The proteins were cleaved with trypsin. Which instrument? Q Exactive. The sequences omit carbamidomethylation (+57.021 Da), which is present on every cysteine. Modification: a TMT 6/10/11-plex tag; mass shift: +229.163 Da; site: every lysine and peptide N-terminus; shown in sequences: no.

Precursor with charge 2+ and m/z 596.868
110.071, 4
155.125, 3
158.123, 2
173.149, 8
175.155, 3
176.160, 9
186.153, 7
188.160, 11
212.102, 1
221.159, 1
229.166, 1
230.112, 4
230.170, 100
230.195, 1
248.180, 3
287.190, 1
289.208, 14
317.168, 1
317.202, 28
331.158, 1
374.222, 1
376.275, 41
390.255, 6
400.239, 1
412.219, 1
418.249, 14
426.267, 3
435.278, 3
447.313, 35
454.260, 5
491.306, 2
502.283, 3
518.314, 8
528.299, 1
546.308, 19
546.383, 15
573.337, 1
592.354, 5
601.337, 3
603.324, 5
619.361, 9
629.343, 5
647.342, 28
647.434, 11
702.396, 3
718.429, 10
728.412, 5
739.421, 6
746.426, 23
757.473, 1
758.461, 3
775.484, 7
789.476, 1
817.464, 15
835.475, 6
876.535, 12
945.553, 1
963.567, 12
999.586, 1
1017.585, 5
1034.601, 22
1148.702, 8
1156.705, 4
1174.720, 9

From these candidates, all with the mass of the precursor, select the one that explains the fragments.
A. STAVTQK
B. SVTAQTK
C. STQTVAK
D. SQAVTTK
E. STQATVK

STQTVAK, choice C. Totals of matched b and y ions: 6 for A, 4 for B, 11 for C, 4 for D and 8 for E.

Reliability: very high
Peak identities: 212.102 internal TQ-18; 230.112 internal TQ; 230.170 intact tag; 289.208 a1; 317.202 b1; 376.275 y1; 390.255 a2; 400.239 b2-18; 418.249 b2; 447.313 y2; 518.314 a3; 528.299 b3-18; 546.308 b3; 546.383 y3; 629.343 b4-18; 647.434 y4; 718.429 a5; 728.412 b5-18; 746.426 b5; 757.473 y5-18; 758.461 y5-17; 775.484 y5; 817.464 b6; 876.535 y6